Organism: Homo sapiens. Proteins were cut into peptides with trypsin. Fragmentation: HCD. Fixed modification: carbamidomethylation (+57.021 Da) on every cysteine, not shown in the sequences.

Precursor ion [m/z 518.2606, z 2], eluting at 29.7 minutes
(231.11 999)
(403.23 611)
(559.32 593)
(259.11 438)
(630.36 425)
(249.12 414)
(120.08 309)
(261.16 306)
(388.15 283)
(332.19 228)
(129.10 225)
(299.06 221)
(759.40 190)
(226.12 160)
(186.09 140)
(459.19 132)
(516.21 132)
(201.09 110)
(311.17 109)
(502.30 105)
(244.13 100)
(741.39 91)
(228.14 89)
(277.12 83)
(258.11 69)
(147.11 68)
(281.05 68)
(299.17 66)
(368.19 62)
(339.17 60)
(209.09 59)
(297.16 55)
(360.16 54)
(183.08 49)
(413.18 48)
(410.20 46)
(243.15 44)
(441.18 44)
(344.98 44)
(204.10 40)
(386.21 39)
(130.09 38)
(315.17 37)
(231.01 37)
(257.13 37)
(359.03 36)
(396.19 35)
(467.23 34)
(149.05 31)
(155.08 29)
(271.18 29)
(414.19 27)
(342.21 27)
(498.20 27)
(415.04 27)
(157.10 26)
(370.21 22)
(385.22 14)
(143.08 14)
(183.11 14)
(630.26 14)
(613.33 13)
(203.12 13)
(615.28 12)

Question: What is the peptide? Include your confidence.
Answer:
* EFEAGVAANK 0.99

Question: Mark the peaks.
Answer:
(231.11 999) [n/a]
(403.23 611) [y4]
(559.32 593) [y6]
(259.11 438) [b2-18]
(630.36 425) [y7]
(249.12 414) [a2]
(120.08 309) [imm F]
(261.16 306) [y2]
(388.15 283) [b3-18]
(332.19 228) [y3]
(129.10 225) [y1-18]
(299.06 221) [n/a]
(759.40 190) [y8]
(226.12 160) [n/a]
(186.09 140) [n/a]
(459.19 132) [b4-18]
(516.21 132) [b5-18]
(201.09 110) [internal EA]
(311.17 109) [n/a]
(502.30 105) [y5]
(244.13 100) [y2-17]
(741.39 91) [y8-18]
(228.14 89) [internal AGV]
(277.12 83) [b2]
(258.11 69) [internal EAG]
(147.11 68) [y1]
(281.05 68) [n/a]
(299.17 66) [internal AGVA]
(368.19 62) [n/a]
(339.17 60) [n/a]
(209.09 59) [n/a]
(297.16 55) [n/a]
(360.16 54) [n/a]
(183.08 49) [internal EA-18]
(413.18 48) [n/a]
(410.20 46) [n/a]
(243.15 44) [y2-18]
(441.18 44) [n/a]
(344.98 44) [n/a]
(204.10 40) [n/a]
(386.21 39) [y4-17]
(130.09 38) [y1-17]
(315.17 37) [y3-17]
(231.01 37) [n/a]
(257.13 37) [internal AAN]
(359.03 36) [n/a]
(396.19 35) [n/a]
(467.23 34) [n/a]
(149.05 31) [n/a]
(155.08 29) [n/a]
(271.18 29) [n/a]
(414.19 27) [n/a]
(342.21 27) [n/a]
(498.20 27) [n/a]
(415.04 27) [n/a]
(157.10 26) [internal GV]
(370.21 22) [n/a]
(385.22 14) [y4-18]
(143.08 14) [internal AA]
(183.11 14) [n/a]
(630.26 14) [n/a]
(613.33 13) [y7-17]
(203.12 13) [n/a]
(615.28 12) [b6-18]

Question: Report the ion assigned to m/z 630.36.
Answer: m/z 630.36 is y7: the last 7 residues (AGVAANK), charge 1+.